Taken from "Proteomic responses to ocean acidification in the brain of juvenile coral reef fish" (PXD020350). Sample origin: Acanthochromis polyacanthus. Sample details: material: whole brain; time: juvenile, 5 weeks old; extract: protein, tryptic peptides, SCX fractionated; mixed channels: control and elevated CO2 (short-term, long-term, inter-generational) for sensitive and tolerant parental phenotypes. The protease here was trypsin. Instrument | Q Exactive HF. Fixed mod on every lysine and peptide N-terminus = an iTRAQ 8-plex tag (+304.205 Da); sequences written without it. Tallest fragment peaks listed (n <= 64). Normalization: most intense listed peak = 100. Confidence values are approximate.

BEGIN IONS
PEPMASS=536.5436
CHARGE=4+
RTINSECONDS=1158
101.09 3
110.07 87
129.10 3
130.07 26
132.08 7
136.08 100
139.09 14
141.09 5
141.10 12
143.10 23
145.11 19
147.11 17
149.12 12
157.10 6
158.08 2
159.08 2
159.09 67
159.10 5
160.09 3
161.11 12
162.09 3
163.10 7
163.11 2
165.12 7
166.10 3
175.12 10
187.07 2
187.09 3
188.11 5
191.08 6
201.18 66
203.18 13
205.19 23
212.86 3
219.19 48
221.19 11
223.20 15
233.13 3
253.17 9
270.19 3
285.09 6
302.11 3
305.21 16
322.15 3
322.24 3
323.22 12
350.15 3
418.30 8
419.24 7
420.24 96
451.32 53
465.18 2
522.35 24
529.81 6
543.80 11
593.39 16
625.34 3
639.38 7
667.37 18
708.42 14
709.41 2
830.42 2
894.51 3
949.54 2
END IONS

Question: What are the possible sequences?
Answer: DIRPYHYWDAAK, probability 99%

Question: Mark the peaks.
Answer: 110.07: imm. H, 136.08: imm. Y, 159.08: internal DA-CO, 159.09: imm. W, 187.07: internal DA, 253.17: y2-NH3^2+, 270.19: internal IR, 302.11: internal WD, 305.21: whole tag, 322.15: internal YW-CO, 350.15: internal YW, 420.24: b1, 451.32: y1, 522.35: y2, 543.80: b6^2+, 593.39: y3, 625.34: b7^2+, 708.42: y4, 949.54: b5

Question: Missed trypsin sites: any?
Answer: No missed sites.